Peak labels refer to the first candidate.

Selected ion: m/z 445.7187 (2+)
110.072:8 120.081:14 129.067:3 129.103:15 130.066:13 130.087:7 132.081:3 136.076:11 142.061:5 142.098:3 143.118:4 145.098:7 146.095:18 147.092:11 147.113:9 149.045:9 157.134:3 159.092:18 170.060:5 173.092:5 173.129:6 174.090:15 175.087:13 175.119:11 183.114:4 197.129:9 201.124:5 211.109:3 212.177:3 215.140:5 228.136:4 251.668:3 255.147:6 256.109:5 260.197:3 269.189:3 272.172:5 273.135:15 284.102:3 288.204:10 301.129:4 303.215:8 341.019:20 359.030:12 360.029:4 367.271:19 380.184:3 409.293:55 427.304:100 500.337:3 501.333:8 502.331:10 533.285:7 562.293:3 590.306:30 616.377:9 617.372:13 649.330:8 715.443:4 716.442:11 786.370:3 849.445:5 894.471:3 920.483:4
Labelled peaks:
ion	m/z
y1 +R	175.12
y2 +P	272.17
y5 +GGF	533.29
y6 +G	590.31
b2 +NW	301.13
y2-NH3	255.15
y7-NH3++	380.18
b2-NH3	284.10
a2	273.14
F immonium	120.08
W immonium	159.09
Best candidate: NWGGGFPR 99%
Modified residues: none | Monoisotopic mass: 889.4195 Da | Bond coverage: 4 of 7 | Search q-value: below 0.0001 | Observed mass: 889.423 Da

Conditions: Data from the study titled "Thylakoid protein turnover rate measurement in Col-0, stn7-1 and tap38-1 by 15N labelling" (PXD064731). Sample source (organism): Arabidopsis thaliana. Cleavage enzyme: trypsin. Precursors were fragmented using HCD; instrument: Orbitrap Exploris 240.